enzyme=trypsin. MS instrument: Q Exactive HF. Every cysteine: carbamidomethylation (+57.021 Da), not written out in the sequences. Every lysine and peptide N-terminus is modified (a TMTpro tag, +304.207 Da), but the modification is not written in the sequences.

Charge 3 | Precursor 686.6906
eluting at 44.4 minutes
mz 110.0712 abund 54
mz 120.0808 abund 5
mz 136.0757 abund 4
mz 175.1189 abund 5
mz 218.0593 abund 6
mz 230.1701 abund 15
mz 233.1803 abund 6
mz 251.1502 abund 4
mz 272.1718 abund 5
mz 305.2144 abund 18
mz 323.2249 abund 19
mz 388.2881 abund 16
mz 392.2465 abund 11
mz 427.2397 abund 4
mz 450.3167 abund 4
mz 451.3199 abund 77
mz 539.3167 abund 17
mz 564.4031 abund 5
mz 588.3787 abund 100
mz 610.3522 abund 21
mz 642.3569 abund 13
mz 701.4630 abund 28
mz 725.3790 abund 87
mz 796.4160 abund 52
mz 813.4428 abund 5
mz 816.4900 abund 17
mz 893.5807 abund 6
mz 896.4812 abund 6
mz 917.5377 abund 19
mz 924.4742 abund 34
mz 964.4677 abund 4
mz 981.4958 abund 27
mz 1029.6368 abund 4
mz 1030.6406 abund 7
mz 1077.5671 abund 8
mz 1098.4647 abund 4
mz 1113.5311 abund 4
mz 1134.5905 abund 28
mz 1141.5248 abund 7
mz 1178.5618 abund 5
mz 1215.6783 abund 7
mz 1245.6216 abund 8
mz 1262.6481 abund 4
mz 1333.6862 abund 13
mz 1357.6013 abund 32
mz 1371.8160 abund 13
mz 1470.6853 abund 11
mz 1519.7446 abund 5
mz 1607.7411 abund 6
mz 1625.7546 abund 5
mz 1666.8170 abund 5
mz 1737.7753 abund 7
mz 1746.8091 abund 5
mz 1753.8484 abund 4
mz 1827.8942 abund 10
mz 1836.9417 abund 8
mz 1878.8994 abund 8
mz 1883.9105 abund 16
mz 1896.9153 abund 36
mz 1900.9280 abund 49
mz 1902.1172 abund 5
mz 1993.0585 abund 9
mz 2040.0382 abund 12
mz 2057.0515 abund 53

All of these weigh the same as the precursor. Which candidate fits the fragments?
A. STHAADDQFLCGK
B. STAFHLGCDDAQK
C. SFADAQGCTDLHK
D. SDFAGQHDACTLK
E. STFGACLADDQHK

Best fit: C
b and y ions matched in the spectrum: 4 for A, 4 for B, 22 for C, 7 for D and 6 for E.

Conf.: 99%
Fragment matches: [(588.38, "y2+"), (725.38, "b4+"), (451.32, "y1+"), (110.07, "imm(H)"), (796.42, "b5+"), (924.47, "b6+"), (1357.60, "b10+"), (1134.59, "y7+"), (701.46, "y3+"), (981.50, "b7+"), (610.35, "b3+"), (917.54, "y5+"), (305.21, "tag ion"), (539.32, "b2+"), (816.49, "y4+"), (1333.69, "y9+"), (392.25, "b1+"), (1470.69, "b11+"), (1245.62, "y8-NH3+"), (1077.57, "y6+"), (1141.52, "b8+"), (218.06, "internal GC"), (896.48, "a6+"), (1607.74, "b12+"), (120.08, "imm(F)"), (1519.74, "y11+"), (1666.82, "y12+"), (1262.65, "y8+"), (964.47, "b7-NH3+"), (251.15, "internal LH"), (1113.53, "a8+")]